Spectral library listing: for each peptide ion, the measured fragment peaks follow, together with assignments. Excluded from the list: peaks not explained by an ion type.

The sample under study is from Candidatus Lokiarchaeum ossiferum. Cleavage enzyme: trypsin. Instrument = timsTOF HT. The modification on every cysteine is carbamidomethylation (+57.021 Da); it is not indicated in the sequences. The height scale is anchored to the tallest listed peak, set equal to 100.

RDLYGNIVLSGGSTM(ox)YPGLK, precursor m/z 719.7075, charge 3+
317.218 4 y3
360.179 4 b6++
414.270 27 y4
416.719 30 b7++
466.253 50 b8++
513.746 4 y10++
522.794 26 b9++
548.257 3 y11-H2O++
548.282 7 b4
557.266 18 y11++
557.305 4 b10-H2O++
566.310 13 b10++
566.815 15 b10++ isotope
577.334 12 y5
586.315 8 b11-NH3++
604.805 13 y12-H2O++
613.810 26 y12++
623.338 4 b12++
654.339 3 y13-H2O++
708.375 3 b14-H2O++
713.702 14 prec-H2O+++
714.025 4 prec-NH3+++
724.368 11 y6
761.418 3 y7-CH4SO
804.440 6 a7
825.416 13 y7
832.430 100 b7
912.451 13 y8
931.499 84 b8
969.469 26 y9
1026.491 55 y10
1044.587 30 b9
1095.510 3 y11-H2O
1113.528 60 y11
1131.619 8 b10
1226.610 32 y12
Probability: 0.99